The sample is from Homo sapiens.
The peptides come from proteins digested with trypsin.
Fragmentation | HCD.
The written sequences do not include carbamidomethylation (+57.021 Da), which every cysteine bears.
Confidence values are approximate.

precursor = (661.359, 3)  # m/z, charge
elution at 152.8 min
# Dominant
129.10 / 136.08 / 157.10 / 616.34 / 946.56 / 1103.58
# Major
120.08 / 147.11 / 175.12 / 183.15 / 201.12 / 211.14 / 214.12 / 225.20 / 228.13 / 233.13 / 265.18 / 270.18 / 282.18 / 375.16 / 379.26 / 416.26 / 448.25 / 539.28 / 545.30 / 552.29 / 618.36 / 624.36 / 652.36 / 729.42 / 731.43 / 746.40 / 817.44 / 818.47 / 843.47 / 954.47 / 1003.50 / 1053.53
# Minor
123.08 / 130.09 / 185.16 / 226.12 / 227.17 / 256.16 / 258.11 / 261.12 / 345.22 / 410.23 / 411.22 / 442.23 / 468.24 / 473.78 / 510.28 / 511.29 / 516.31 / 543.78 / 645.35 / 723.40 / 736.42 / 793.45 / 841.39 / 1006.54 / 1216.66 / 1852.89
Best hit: [Carbamyl]-IAPLAEGALPYNLAELQR
How sure: almost certain, 99%
Modifications: carbamylation on the N-terminus; Formula: C89H144N24O27; Monoisotopic mass: 1981.0633 Da; Matched intensity: 54%; Protein's organism: Homo sapiens
Peak annotations: 157.10: b1; 1103.58: y9; 129.10: a1; 616.34: y5; 136.08: immonium Y; 539.28: internal-PLAEGA; 843.47: y7; 545.30: y4; 228.13: b2; 175.12: y1; 282.18: internal-APL; 211.14: internal-PL; 729.42: y6; 375.16: internal-PYN; 416.26: y3; 183.15: internal-PL-CO; 552.29: y9^2; 233.13: internal-PY-CO; 1006.54: y8; 261.12: internal-PY; 411.22: internal-PLAE; 543.78: y9-NH3^2; 258.11: internal-AEG; 442.23: internal-AELQ; 468.24: internal-PLAEG; 1216.66: y10